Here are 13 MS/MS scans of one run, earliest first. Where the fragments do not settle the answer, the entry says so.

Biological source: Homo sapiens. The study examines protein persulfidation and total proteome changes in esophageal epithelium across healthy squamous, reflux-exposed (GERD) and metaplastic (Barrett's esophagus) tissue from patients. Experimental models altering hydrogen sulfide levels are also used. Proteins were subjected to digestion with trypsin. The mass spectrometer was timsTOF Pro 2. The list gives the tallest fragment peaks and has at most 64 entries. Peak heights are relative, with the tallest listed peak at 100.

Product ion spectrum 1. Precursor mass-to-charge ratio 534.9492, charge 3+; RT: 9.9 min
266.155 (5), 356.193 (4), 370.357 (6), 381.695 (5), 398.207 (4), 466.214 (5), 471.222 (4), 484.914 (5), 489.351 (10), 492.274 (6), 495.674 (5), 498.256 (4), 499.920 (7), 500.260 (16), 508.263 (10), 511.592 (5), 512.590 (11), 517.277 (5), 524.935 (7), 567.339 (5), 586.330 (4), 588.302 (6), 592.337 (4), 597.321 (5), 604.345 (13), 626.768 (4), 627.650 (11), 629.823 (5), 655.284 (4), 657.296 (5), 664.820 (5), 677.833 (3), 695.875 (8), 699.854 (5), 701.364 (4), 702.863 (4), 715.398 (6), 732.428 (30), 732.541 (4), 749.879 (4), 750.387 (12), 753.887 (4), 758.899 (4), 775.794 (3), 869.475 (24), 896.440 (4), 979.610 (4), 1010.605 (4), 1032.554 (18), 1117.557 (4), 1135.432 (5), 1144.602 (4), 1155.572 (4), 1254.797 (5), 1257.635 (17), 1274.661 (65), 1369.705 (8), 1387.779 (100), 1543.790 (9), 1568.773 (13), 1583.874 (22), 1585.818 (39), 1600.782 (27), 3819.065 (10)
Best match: SQLNQYHKDVSKR 90%
Modifications: none | Share of listed intensity explained: 28% | Protein's organism: Homo sapiens | Neutral mass: 1601.826 Da
Fragment matches: 604.345: y5 | 732.428: y6 | 1032.554: y8 | 1274.661: y10 | 500.260: b8^2 | 586.330: y5-18 | 715.398: y6-17 | 508.263: y8-17^2 | 1257.635: y10-17 | 749.879: y12-17^2 | 356.193: internal-QLN

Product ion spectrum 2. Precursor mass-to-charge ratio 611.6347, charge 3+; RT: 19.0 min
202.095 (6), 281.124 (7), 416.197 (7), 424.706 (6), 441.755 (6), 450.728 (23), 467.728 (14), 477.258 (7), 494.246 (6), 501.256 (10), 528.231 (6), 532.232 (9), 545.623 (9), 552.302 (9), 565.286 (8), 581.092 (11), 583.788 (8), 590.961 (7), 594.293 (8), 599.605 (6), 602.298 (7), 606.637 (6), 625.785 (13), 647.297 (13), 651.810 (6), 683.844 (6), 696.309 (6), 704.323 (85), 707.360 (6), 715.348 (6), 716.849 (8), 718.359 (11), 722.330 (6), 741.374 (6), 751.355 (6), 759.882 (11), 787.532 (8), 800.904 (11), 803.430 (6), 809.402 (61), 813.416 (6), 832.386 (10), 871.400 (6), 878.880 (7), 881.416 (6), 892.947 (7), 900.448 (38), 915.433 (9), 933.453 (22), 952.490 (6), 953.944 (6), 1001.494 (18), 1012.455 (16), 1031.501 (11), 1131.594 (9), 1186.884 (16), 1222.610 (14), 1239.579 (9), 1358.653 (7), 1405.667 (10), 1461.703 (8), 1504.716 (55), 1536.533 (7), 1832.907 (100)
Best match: SQLGAHHTTPVGDGAAGTR 90%
Modifications: none | Share of listed intensity explained: 46% | Protein's organism: Homo sapiens | Neutral mass: 1831.882 Da
Fragment matches: 647.297: y7 | 704.323: y8 | 900.448: y10 | 450.728: y10^2 | 1001.494: y11 | 501.256: y11^2 | 1239.579: y13 | 1504.716: y16 | 809.402: y17^2 | 594.293: b6 | 832.386: b8 | 933.453: b9 | 565.286: b11^2 | 1358.653: b14 | 715.348: b15^2 | 800.904: y17-17^2 | 915.433: b9-18

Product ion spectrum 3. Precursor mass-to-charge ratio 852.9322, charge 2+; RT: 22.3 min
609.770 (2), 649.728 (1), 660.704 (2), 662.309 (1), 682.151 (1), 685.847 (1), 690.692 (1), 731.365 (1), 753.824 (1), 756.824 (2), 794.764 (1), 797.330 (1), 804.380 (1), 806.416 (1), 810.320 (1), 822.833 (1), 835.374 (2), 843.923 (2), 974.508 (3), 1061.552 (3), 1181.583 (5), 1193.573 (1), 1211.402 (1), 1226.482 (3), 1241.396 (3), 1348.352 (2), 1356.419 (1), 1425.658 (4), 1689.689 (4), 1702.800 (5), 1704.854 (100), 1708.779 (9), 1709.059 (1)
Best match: KEVDATSPAPSTSSTVK 60%
Neutral mass: 1703.850 Da
Fragment matches: 806.416: y8 | 974.508: y10 | 1061.552: y11 | 731.365: b7 | 843.923: precursor-18^2 | 1704.854: precursor

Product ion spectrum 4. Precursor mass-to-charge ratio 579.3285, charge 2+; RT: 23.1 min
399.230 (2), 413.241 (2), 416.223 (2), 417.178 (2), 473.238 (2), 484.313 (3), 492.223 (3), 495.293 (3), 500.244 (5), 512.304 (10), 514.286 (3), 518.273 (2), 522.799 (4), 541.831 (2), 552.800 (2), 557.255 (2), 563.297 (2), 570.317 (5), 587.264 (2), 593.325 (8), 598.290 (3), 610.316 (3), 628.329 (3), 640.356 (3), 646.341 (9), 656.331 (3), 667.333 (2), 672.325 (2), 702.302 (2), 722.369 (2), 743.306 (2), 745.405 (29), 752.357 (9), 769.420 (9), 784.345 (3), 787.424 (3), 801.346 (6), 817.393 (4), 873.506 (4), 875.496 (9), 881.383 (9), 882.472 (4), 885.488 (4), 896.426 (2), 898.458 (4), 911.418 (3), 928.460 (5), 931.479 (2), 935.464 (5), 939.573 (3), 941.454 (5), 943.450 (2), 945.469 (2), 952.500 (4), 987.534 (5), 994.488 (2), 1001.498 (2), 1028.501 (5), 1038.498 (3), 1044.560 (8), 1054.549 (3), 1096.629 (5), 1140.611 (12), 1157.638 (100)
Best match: LGNKVQELEK 99%
Modifications: none | Share of listed intensity explained: 22% | Protein's organism: Homo sapiens | Neutral mass: 1156.642 Da
Fragment matches: 518.273: y4 | 646.341: y5 | 745.405: y6 | 873.506: y7 | 987.534: y8 | 1044.560: y9 | 413.241: b4 | 769.420: b7 | 628.329: y5-18 | 495.293: b5-17 | 570.317: precursor-18^2 | 399.230: internal-GNKV

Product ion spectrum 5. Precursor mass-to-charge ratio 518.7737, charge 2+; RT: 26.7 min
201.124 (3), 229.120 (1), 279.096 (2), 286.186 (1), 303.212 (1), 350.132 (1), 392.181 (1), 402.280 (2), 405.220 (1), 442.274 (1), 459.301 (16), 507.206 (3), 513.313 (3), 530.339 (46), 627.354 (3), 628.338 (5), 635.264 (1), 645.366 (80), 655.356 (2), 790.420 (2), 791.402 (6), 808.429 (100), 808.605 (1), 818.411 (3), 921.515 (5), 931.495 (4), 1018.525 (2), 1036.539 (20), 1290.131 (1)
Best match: DLYDAGVKR 99%
Modifications: none | Share of listed intensity explained: 95% | Neutral mass: 1035.533 Da
Fragment matches: 303.212: y2 | 402.280: y3 | 459.301: y4 | 530.339: y5 | 645.366: y6 | 808.429: y7 | 921.515: y8 | 229.120: b2 | 392.181: b3 | 507.206: b4 | 635.264: b6 | 286.186: y2-17 | 442.274: y4-17 | 513.313: y5-17 | 627.354: y6-18 | 628.338: y6-17 | 790.420: y7-18 | 791.402: y7-17 | 201.124: a2 | 1036.539: precursor | 279.096: internal-YD | 350.132: internal-YDA

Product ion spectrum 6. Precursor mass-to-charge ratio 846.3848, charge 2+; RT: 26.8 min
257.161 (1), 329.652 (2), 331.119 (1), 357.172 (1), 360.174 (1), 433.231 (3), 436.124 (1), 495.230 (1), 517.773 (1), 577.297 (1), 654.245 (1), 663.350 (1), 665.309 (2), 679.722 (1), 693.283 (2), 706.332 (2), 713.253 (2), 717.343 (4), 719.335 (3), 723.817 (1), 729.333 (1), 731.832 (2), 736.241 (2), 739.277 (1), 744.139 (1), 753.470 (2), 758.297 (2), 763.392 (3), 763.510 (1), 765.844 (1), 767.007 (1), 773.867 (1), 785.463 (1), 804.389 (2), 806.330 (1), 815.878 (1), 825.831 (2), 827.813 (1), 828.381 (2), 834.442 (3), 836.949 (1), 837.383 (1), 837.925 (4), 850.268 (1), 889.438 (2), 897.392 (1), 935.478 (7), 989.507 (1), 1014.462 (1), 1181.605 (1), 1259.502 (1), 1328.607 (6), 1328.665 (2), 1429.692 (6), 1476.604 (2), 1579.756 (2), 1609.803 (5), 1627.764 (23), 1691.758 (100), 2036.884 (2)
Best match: DM(ox)TM(ox)FVTASKDNTAK 90%
Modifications: oxidation on M2 and oxidation on M4 | Share of listed intensity explained: 54% | Protein's organism: Homo sapiens | Neutral mass: 1690.755 Da
Fragment matches: 763.392: y7 | 834.442: y8 | 935.478: y9 | 517.773: y10^2 | 1181.605: y11 | 1328.665: y12 | 1429.692: y13 | 739.277: b6-18 | 837.383: precursor-18^2 | 1691.758: precursor

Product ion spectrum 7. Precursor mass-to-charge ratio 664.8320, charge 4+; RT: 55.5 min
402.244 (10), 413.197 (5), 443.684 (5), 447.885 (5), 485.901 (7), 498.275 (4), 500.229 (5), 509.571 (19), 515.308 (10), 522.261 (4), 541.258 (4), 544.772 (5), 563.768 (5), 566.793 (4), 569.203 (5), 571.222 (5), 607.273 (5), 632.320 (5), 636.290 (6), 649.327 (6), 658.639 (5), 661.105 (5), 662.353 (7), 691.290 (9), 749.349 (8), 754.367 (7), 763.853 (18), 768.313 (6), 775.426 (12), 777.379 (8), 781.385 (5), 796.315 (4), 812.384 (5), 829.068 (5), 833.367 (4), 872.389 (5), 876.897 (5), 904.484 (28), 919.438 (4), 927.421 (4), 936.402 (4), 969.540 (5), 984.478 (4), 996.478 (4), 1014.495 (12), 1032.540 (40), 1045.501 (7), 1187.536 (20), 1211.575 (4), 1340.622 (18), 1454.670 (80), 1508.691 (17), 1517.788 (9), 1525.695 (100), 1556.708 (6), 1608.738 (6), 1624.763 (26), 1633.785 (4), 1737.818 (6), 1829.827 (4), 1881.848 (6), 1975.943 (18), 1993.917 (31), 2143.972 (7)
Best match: GRPAPGFHHGDGPGNAVQEIM(ox)IPASK 90%
Modifications: oxidation on M21 | Share of listed intensity explained: 49% | Protein's organism: Homo sapiens | Neutral mass: 2655.299 Da
Fragment matches: 662.353: y6 | 775.426: y7 | 904.484: y8 | 1032.540: y9 | 1014.495: b10 | 1340.622: b14 | 1454.670: b15 | 1525.695: b16 | 1624.763: b17 | 1881.848: b19 | 996.478: b10-18 | 1508.691: b16-17

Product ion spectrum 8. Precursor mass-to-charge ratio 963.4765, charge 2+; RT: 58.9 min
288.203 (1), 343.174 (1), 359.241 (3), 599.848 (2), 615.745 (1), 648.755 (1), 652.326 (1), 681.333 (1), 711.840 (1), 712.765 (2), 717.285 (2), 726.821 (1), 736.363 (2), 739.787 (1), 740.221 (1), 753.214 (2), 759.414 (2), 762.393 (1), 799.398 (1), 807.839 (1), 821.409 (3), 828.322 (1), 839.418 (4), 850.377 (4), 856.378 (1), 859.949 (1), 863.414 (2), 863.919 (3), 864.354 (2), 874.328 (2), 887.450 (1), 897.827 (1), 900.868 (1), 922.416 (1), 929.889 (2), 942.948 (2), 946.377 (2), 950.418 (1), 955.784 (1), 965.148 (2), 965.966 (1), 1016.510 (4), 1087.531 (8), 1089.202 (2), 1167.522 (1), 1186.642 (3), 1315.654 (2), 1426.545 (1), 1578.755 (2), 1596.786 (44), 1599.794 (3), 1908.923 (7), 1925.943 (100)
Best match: SLEPQGQVAEQEEAAALR 90%
Modifications: none | Share of listed intensity explained: 73% | Protein's organism: Homo sapiens | Neutral mass: 1924.938 Da
Fragment matches: 288.203: y2 | 359.241: y3 | 759.414: y7 | 887.450: y8 | 1016.510: y9 | 1087.531: y10 | 1596.786: y15 | 863.414: y16^2 | 839.418: b8 | 1578.755: y15-18 | 821.409: b8-18 | 1925.943: precursor | 863.919: y16^2 iso1

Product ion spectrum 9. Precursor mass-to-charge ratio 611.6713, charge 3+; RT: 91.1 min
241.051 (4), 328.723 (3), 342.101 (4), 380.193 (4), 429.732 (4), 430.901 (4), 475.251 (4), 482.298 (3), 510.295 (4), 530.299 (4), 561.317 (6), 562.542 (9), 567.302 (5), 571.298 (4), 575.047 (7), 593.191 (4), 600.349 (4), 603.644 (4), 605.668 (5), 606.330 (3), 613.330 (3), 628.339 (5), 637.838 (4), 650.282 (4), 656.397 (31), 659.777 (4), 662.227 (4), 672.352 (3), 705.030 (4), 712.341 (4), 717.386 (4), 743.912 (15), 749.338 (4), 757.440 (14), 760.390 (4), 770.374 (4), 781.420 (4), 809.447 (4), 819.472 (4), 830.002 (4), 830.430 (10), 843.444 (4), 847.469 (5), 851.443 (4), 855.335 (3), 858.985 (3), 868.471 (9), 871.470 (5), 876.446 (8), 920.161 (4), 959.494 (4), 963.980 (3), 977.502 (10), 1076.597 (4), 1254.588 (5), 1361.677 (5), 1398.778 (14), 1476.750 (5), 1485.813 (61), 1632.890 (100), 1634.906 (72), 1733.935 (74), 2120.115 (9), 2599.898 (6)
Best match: VTFSGLRDTVTPGELLK 99%
Modifications: none | Share of listed intensity explained: 52% | Protein's organism: Homo sapiens | Neutral mass: 1831.992 Da
Fragment matches: 656.397: y6 | 757.440: y7 | 1398.778: y13 | 1485.813: y14 | 1632.890: y15 | 1733.935: y16 | 876.446: b8 | 977.502: b9 | 637.838: b12^2 | 606.330: y11-17^2 | 429.732: b8-18^2 | 959.494: b9-18 | 605.668: precursor-18^3

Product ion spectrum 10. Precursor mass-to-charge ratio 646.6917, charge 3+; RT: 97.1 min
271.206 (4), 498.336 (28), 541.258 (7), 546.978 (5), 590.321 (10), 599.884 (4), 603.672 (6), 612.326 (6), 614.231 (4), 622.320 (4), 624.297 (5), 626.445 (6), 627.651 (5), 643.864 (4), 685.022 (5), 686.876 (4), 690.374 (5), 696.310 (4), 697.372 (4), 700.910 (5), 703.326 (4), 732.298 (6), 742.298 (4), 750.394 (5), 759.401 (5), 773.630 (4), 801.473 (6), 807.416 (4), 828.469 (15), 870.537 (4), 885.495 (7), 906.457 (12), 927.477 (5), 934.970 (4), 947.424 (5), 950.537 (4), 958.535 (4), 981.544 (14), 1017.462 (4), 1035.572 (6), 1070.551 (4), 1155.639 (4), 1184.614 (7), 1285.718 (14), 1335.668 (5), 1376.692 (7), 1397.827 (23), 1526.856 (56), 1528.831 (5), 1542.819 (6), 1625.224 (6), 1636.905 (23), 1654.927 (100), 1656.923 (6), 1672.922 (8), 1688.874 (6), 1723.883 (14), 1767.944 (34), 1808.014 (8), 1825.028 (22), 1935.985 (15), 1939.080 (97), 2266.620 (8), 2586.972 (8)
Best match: (ac)-AGLQELRFPEEKPLLR 90%
Modifications: acetylation on the N-terminus | Share of listed intensity explained: 37% | Neutral mass: 1937.053 Da
Fragment matches: 498.336: y4 | 626.445: y5 | 1397.827: y11 | 1526.856: y12 | 1654.927: y13 | 1825.028: y15 | 541.258: b5 | 1636.905: y13-18 | 1808.014: y15-17

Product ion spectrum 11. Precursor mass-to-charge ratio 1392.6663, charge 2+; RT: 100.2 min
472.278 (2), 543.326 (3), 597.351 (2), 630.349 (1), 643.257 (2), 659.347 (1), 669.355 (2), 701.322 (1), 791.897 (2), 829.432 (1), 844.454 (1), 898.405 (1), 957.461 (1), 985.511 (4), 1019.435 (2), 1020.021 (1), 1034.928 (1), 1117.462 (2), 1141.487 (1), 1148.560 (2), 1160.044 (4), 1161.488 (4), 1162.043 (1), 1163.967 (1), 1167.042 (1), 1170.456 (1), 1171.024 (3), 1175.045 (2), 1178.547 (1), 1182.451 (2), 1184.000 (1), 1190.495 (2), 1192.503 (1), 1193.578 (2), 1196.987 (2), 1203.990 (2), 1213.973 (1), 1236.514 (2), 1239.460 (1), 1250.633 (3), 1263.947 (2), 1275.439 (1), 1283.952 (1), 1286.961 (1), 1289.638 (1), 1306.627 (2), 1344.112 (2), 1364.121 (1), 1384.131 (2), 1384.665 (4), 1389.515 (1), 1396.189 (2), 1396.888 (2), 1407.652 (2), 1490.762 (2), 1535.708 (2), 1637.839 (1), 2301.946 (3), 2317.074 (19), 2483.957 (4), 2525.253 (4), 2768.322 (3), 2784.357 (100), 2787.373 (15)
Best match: STALVVDGELYTGTVSSFQGNDPAISR 90%
Modifications: none | Share of listed intensity explained: 48% | Protein's organism: Homo sapiens | Neutral mass: 2783.318 Da
Fragment matches: 543.326: y5 | 829.432: y8 | 957.461: y9 | 2525.253: y24 | 472.278: b5 | 985.511: b10 | 1306.627: b13 | 1148.560: y22-17^2 | 1289.638: y25-18^2 | 2784.357: precursor

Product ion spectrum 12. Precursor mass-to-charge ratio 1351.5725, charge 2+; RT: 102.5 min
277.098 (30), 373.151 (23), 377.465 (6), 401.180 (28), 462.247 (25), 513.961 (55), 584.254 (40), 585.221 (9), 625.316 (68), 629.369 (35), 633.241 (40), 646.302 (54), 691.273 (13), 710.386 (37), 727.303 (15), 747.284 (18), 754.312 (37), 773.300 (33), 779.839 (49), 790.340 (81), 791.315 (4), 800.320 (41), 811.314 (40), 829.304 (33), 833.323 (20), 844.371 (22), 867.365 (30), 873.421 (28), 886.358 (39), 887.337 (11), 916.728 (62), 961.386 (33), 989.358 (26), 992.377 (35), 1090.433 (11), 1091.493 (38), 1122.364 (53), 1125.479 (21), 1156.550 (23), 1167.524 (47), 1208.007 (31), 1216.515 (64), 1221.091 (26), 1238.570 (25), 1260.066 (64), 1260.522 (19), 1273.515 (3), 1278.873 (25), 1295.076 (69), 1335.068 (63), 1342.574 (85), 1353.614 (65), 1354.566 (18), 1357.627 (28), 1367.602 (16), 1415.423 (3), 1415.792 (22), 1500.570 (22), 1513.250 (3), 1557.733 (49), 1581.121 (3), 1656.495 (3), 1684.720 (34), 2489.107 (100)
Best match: (ac)-AASGESGTSGGGGSTEEAFM(ox)TFYSEVK 90%
Modifications: acetylation on the N-terminus and oxidation on M20 | Share of listed intensity explained: 25% | Protein's organism: Homo sapiens | Neutral mass: 2701.130 Da
Fragment matches: 462.247: y4 | 625.316: y5 | 873.421: y7 | 1167.524: y9 | 1238.570: y10 | 1367.602: y11 | 1684.720: y14 | 1295.076: y26^2 | 961.386: b12 | 790.340: y13-18^2 | 886.358: b11-18 | 1342.574: precursor-18^2

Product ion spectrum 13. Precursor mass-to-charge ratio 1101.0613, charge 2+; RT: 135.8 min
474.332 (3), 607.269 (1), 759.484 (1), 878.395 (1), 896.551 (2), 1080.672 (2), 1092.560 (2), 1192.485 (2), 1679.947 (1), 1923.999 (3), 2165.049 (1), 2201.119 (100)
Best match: YNEDLELEDAIHTAILTLK 90%
Modifications: none | Share of listed intensity explained: 97% | Protein's organism: Homo sapiens | Neutral mass: 2200.108 Da
Fragment matches: 474.332: y4 | 759.484: y7 | 896.551: y8 | 1080.672: y10 | 1679.947: y15 | 1923.999: y17 | 1192.485: b10 | 1092.560: precursor-17^2 | 2201.119: precursor